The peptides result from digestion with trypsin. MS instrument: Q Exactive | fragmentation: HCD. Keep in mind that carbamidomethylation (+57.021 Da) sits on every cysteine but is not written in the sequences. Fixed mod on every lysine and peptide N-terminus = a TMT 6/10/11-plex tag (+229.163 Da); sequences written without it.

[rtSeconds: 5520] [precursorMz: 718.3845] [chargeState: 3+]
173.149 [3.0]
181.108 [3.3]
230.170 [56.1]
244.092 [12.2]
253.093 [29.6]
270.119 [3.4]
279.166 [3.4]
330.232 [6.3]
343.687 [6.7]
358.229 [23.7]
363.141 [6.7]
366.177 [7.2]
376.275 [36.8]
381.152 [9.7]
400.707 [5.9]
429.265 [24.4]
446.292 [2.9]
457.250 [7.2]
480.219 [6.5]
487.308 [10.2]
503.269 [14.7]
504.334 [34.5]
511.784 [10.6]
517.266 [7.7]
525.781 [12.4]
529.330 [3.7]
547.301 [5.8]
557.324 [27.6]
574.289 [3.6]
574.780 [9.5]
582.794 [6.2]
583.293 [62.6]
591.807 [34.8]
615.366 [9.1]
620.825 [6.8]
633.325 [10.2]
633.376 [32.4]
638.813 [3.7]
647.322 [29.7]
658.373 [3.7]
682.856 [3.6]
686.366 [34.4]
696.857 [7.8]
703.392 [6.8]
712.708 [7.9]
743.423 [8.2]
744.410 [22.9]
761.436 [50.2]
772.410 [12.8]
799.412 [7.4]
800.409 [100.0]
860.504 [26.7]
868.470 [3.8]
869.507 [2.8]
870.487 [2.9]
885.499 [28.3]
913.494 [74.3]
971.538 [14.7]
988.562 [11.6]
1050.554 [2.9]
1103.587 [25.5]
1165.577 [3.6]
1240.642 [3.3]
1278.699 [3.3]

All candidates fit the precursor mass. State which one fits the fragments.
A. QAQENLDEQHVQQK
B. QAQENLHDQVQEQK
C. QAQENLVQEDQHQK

B
For the b and y ions, the match counts are 10 for A, 21 for B and 10 for C.

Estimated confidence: firm
Annotated peaks: 230.170 -> intact tag; 244.092 -> int EN; 253.093 -> int HD; 330.232 -> a1; 358.229 -> b1; 366.177 -> int LHD; 376.275 -> y1; 381.152 -> int HDQ; 429.265 -> b2; 480.219 -> int NLHD; 487.308 -> y2-NH3; 504.334 -> y2; 517.266 -> b7-NH3++; 525.781 -> b7++; 529.330 -> a3; 557.324 -> b3; 574.289 -> b8-H2O++; 574.780 -> b8-NH3++; 583.293 -> b8++; 615.366 -> y3-H2O; 620.825 -> y8++; 633.376 -> y3; 638.813 -> b9-NH3++; 647.322 -> b9++; 658.373 -> a4; 686.366 -> b4; 696.857 -> b10++; 712.708 -> p-NH3+++; 743.423 -> y4-H2O; 744.410 -> y4-NH3; 761.436 -> y4; 772.410 -> a5; 800.409 -> b5; 860.504 -> y5; 885.499 -> a6; 913.494 -> b6; 971.538 -> y6-NH3; 988.562 -> y6; 1050.554 -> b7; 1103.587 -> y7; 1165.577 -> b8; 1240.642 -> y8